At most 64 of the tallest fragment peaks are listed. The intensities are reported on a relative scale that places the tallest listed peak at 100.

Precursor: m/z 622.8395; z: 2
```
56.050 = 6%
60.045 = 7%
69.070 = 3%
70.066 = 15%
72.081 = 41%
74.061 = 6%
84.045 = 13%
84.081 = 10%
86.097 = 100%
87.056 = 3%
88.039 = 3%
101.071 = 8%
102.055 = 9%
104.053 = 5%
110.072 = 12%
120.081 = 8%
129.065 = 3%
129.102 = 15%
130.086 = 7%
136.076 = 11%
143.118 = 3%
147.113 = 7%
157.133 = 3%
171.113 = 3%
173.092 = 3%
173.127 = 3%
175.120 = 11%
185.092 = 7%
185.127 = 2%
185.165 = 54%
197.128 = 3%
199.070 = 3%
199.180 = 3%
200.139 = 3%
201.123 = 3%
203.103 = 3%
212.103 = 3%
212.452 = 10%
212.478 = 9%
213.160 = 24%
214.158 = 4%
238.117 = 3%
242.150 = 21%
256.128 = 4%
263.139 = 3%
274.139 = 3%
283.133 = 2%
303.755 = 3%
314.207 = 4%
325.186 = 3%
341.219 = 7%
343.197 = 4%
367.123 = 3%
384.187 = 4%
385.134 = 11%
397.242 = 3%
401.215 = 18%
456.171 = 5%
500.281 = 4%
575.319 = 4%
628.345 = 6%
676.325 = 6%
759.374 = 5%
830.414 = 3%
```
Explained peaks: {"P immonium": 70.07, "V immonium": 72.08, "T immonium": 74.06, "E-H2O immonium": 84.05, "L/I immonium": 86.10, "Q immonium": 101.07, "E immonium": 102.06, "M immonium": 104.05, "int(TA)": 173.09, "int(VT-CO)": 173.13, "y1": 175.12, "int(TT-H2O)": 185.09, "a2": 185.17, "int(VP)": 197.13, "int(VT)": 201.12, "int(TT)": 203.10, "b2": 213.16, "int(TTA-H2O)": 256.13, "int(TTA)": 274.14, "b3": 314.21, "int(QVP)": 325.19, "y3-NH3": 384.19, "b4-H2O": 397.24, "y3": 401.22, "y4": 500.28, "y5": 628.35, "y6": 759.37, "y7": 830.41}
Match: IVTTAMQVPER, 0.99
Modifications: none; Precursor error: +4.0 ppm; Intensity explained: 63%; Cleavages seen: 8 of 10; Precursor neutral mass: 1243.664 Da

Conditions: The analysed material came from Fructobacillus tropaeoli. Conditions of this sample: strain: CRL 2034; material: cell-free extract; medium: MRSf; time: 24 h growth; extract: size-exclusion chromatography selenium peak fraction, trypsin digest. The peptides result from digestion with trypsin. The peptide ions were fragmented by HCD; the mass spectrometer was Q Exactive HF.